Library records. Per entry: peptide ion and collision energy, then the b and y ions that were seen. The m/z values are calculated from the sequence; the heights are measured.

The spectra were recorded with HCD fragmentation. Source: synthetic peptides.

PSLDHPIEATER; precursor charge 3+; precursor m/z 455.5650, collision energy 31
175.119	70 "y1"
185.092	19 "b2"
275.635	6 "b5²⁺"
298.176	1 "b3"
303.148	2 "y5²⁺"
324.161	14 "b6²⁺"
359.690	1 "y6²⁺"
380.703	7 "b7²⁺"
405.209	11 "y3"
408.217	38 "y7²⁺"
413.203	21 "b4"
445.224	4 "b8²⁺"
476.746	21 "y8²⁺"
534.259	7 "y9²⁺"
550.262	37 "b5"
590.801	9 "y10²⁺"
605.289	62 "y5"
634.318	85 "y11²⁺"
718.373	28 "y6"
815.426	100 "y7"
952.485	3 "y8"
1067.512	4 "y9"

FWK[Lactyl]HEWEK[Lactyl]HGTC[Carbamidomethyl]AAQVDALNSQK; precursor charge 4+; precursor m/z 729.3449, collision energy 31
138.089	5 "y2²⁺"
147.113	43 "y1"
275.171	12 "y2"
334.155	8 "b2"
336.169	2 "b4²⁺"
362.203	22 "y3"
388.201	1 "y7²⁺"
476.246	62 "y4"
493.730	3 "b6²⁺"
534.271	13 "b3"
537.283	13 "y10²⁺"
558.251	2 "b7²⁺"
589.330	37 "y5"
658.309	7 "b8²⁺"
660.367	48 "y6"
671.330	7 "b4"
731.851	38 "y14²⁺"
748.683	20 "y19³⁺"
752.337	3 "b17³⁺"
755.349	16 "b10²⁺"
775.394	100 "y7"
800.373	9 "b5"
805.873	7 "b11²⁺"
874.463	48 "y8"
885.888	3 "b12²⁺"
923.101	3 "y22³⁺"
956.925	1 "b14²⁺"
986.452	13 "b6"
1002.521	7 "y9"
1073.559	8 "y10"
1115.495	10 "b7"
1315.611	3 "b8"
1452.670	3 "b9"
1610.739	1 "b11"

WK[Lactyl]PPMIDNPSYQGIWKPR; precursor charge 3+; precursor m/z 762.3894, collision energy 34
175.119	12 "y1"
272.172	21 "y2"
293.677	2 "y4²⁺"
350.219	1 "y5²⁺"
378.729	2 "y6²⁺"
387.203	26 "b2"
400.267	10 "y3"
484.255	2 "b3"
524.290	1 "y8²⁺"
586.346	18 "y4"
616.333	8 "y10²⁺"
673.354	4 "y11²⁺"
699.430	4 "y5"
712.349	3 "b5"
730.868	2 "y12²⁺"
756.452	25 "y6"
787.410	3 "y13²⁺"
825.433	1 "b6"
852.930	3 "y14²⁺"
884.510	14 "y7"
901.456	20 "y15²⁺"
949.983	100 "y16²⁺"
1007.498	1 "b16²⁺"
1047.573	12 "y8"
1134.605	7 "y9"
1231.658	35 "y10"
1345.701	21 "y11"
1460.728	12 "y12"
1573.812	6 "y13"
1704.853	4 "y14"
1801.905	3 "y15"

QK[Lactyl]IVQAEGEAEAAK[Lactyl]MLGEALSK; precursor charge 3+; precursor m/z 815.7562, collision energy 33
147.113	24 "y1"
234.145	61 "y2"
329.182	23 "b2"
335.200	7 "b5²⁺"
347.229	29 "y3"
370.719	14 "b6²⁺"
418.266	39 "y4"
435.240	14 "b7²⁺"
442.266	23 "b3"
463.751	31 "b8²⁺"
524.789	9 "y9²⁺"
528.272	27 "b9²⁺"
541.334	25 "b4"
547.309	23 "y5"
560.308	3 "y10²⁺"
563.791	20 "b10²⁺"
604.330	100 "y6"
628.312	10 "b11²⁺"
663.830	9 "b12²⁺"
669.393	31 "b5"
699.349	3 "b13²⁺"
717.414	67 "y7"
740.430	32 "b6"
799.407	4 "b14²⁺"
848.455	86 "y8"
869.473	47 "b7"
926.494	21 "b8"
1048.571	50 "y9"
1055.537	28 "b9"
1119.608	55 "y10"
1126.574	13 "b10"
1190.645	35 "y11"
1255.616	12 "b11"
1319.688	21 "y12"
1326.654	11 "b12"
1390.725	10 "y13"
1397.691	30 "b13"
1597.807	3 "b14"

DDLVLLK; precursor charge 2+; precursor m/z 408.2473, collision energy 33
147.113	97 "y1"
231.061	57 "b2"
260.197	100 "y2"
344.145	34 "b3"
373.281	77 "y3"
443.214	6 "b4"
472.349	69 "y4"
585.433	37 "y5"
700.460	6 "y6"

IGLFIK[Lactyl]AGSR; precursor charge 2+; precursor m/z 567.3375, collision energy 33
171.113	20 "b2"
175.119	13 "y1"
262.151	3 "y2"
284.197	30 "b3"
295.666	3 "y5²⁺"
319.172	16 "y3"
352.208	9 "y6²⁺"
390.210	43 "y4"
425.743	11 "y7²⁺"
431.265	12 "b4"
482.285	2 "y8²⁺"
544.349	1 "b5"
590.326	87 "y5"
703.410	91 "y6"
850.478	100 "y7"
963.562	17 "y8"
1020.584	67 "y9"

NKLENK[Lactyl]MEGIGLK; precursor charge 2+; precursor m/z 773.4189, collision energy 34
147.113	100 "y1"
243.145	83 "b2"
260.197	34 "y2"
317.218	93 "y3"
356.229	75 "b3"
430.302	17 "y4"
485.272	16 "b4"
487.324	61 "y5"
599.315	44 "b5"
616.366	28 "y6"
747.407	43 "y7"
947.523	36 "y8"
1061.566	46 "y9"
1190.609	46 "y10"
1286.641	16 "b11"
1303.693	45 "y11"

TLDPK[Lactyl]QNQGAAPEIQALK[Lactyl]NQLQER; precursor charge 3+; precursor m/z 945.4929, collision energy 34
175.119	93 "y1"
215.139	100 "b2"
304.162	30 "y2"
330.166	23 "b3"
432.220	31 "y3"
545.304	12 "y4"
563.280	8 "b10²⁺"
673.363	13 "y5"
787.406	64 "y6"
987.522	48 "y7"
1100.606	35 "y8"
1125.553	9 "b10"
1171.643	53 "y9"
1196.591	18 "b11"
1299.702	40 "y10"
1422.686	10 "b13"
1638.881	14 "y13"

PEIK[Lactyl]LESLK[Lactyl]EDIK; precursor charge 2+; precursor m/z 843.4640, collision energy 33
147.113	28 "y1"
227.103	29 "b2"
260.197	39 "y2"
375.224	17 "y3"
656.356	15 "b10²⁺"
704.383	35 "y5"
904.499	39 "y7"
1033.541	65 "y8"
1146.625	100 "y9"
1346.741	59 "y10"
1459.825	23 "y11"